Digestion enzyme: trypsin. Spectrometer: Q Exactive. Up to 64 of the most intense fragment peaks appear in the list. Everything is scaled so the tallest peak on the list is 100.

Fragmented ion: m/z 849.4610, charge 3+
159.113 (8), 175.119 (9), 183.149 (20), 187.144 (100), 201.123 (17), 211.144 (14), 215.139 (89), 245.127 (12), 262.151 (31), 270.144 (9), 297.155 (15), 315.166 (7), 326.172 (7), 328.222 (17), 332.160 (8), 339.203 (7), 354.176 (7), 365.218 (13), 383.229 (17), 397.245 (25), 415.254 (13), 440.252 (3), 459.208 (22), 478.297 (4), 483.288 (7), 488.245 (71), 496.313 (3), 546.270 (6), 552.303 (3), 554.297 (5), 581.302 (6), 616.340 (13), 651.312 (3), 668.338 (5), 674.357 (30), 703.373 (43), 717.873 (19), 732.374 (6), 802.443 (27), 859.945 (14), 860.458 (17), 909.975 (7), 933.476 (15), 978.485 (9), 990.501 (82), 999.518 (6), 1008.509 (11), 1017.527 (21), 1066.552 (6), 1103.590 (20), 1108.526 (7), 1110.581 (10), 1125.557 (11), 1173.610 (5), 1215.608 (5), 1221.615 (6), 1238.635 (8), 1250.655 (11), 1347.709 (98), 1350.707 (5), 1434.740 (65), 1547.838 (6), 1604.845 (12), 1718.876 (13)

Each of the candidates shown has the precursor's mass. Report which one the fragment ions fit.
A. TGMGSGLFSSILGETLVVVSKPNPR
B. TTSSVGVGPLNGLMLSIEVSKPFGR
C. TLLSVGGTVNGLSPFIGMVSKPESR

C: TLLSVGGTVNGLSPFIGMVSKPESR.

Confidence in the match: very strong, 99%
Labelled peaks:
175.119 y1
187.144 a2
201.123 int LS
215.139 b2
245.127 y2-NH3
262.151 y2
297.155 int TVN-H2O
315.166 int TVN
328.222 b3
332.160 int SPF
397.245 b4-H2O
415.254 b4
488.245 y4
496.313 b5-H2O
546.270 int PFIGM
616.340 y5
674.357 y12++
703.373 y6
717.873 y13++
802.443 y7
859.945 y16++
933.476 y8
990.501 y9
1008.509 y20-NH3++
1066.552 y21++
1103.590 y10
1250.655 y11
1347.709 y12
1434.740 y13
1604.845 y15
1718.876 y16